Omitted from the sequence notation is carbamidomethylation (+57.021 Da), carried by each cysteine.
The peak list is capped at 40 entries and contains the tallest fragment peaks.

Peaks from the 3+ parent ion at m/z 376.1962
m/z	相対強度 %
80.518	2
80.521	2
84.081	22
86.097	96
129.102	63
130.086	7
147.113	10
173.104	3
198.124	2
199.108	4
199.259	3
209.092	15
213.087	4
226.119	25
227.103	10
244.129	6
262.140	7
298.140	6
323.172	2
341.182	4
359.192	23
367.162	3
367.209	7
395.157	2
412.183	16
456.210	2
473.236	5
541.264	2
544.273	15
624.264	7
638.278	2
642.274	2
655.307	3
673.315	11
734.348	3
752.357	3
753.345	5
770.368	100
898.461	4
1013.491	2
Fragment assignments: {"y1+ +K": 147.113, "y2+ +D": 262.140, "y3+ +P": 359.192, "y4+ +N": 473.236, "y5+ +A": 544.273, "y6+ +E": 673.315, "y7+ +P": 770.368, "y8+ +K": 898.461, "y9+ +D": 1013.491, "y1-H2O+": 129.102, "y1-NH3+": 130.086, "y2-H2O+": 244.129, "y3-H2O+": 341.182, "y4-NH3+": 456.210, "y6-H2O+": 655.307, "y7-H2O+": 752.357, "y7-NH3+": 753.345, "internal-PE-CO": 199.108, "internal-PE-H2O": 209.092, "internal-PD": 213.087, "internal-PE": 227.103, "internal-PEA": 298.140, "internal-PEAN": 412.183, "internal-PEANPD": 624.264, "imm K-NH3": 84.081, "imm L/I": 86.097}
Proposed peptide: IDKPEANPDK
ID confidence: very strong, 99%
Molecular formula: C48H79N13O18
Calculated monoisotopic mass: 1125.5666 Da
Explained intensity: 88%
Backbone bonds with an ion: 9 of 9

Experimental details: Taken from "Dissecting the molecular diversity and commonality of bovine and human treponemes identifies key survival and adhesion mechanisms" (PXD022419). The sample: organism: Treponema phagedenis; material: cell pellet. The peptides come from proteins digested with trypsin. The instrument used was Q Exactive.